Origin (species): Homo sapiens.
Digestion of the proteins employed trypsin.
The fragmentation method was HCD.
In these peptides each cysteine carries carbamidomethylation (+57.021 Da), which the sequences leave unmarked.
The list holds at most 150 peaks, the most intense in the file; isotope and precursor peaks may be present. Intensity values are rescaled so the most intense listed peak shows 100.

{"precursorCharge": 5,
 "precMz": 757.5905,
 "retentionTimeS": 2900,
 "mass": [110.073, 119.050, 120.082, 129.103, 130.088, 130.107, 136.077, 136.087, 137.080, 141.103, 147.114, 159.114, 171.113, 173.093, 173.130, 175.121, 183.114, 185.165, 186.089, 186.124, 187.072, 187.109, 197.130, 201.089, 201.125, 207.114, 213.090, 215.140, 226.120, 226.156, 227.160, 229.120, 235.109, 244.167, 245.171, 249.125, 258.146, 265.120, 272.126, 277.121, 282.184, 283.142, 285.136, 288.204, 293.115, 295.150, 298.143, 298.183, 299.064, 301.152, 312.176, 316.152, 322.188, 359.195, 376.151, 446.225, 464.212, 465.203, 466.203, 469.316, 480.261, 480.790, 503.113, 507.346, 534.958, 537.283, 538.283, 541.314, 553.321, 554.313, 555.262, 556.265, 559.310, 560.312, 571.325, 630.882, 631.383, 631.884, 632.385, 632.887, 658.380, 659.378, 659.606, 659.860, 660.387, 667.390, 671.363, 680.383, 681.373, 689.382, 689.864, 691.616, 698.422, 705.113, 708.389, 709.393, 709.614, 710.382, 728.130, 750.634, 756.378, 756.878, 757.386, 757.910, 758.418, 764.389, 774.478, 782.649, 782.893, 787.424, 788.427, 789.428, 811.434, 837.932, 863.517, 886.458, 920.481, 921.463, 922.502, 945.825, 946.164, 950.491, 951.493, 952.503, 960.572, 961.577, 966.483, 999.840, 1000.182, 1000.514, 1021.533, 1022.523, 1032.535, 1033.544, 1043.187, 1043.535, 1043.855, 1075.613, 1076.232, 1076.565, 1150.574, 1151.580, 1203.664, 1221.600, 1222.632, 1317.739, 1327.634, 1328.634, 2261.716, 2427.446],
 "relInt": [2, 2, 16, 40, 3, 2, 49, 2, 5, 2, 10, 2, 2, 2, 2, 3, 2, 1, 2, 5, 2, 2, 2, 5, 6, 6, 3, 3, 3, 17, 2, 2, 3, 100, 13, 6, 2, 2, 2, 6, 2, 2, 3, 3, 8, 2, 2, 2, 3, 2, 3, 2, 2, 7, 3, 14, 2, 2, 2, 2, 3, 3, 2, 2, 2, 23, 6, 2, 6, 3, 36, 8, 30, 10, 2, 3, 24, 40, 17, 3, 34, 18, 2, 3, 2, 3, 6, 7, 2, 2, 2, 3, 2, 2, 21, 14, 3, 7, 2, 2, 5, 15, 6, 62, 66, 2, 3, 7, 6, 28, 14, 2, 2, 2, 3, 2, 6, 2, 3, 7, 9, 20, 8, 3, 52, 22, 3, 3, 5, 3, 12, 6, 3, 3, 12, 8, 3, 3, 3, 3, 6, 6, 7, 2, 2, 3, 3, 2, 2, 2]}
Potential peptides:
1. (-17.03)-QALKFHPDKNKSPQAEEKFKEVAEAYEVLSDPK - 0.90
PTMs: cyclisation to pyroglutamate on the N-terminus
Molecular formula: C171H263N43O54
Precursor error: +0.1 ppm
Organism: Homo sapiens
Order taken from the database: Q1-F5, P7-D8, K9-S12, P13-Q14, A15-E17, K18-V22
Fragment annotation: y1 147.114; y2 244.167; y3 359.195; y4 446.225; y5 559.310; y6 658.380; y7 787.424; y8 950.491; y9 1021.533; y10 1150.574; y11 1221.600; b5 571.325; b6 708.389; b8 920.481; b12²⁺ 689.382; b14³⁺ 534.958; b17²⁺ 966.483; b26³⁺ 999.840; y1-H2O 129.103; y1-NH3 130.088; y2-H2O 226.156; b5-H2O 553.321; int VA 171.113; int AE-CO 173.093; int LS-CO 173.130; int LS-H2O 183.114; int AE 201.089; int LS 201.125; int AY-CO 207.114; int PD 213.090; int PQ 226.120; int EV 229.120; int AY 235.109; int EK 258.146; int YE-CO 265.120; int AEA 272.126; int FH 285.136; int YE 293.115; int LSD-H2O 298.143; int LSD 316.152; H immonium 110.073; F immonium 120.082; Y immonium 136.077; y1-H2O+i 130.107; Y immonium+i 137.080; y2-H2O+i 227.160; y2+i 245.171; y5+i 560.312; y6+i 659.378; y6+2i 660.387; b6+i 709.393; y7+i 788.427; y7+2i 789.428; y8+i 951.493; y8+2i 952.503; b26³⁺+i 1000.182; b26³⁺+2i 1000.514; y10+i 1151.580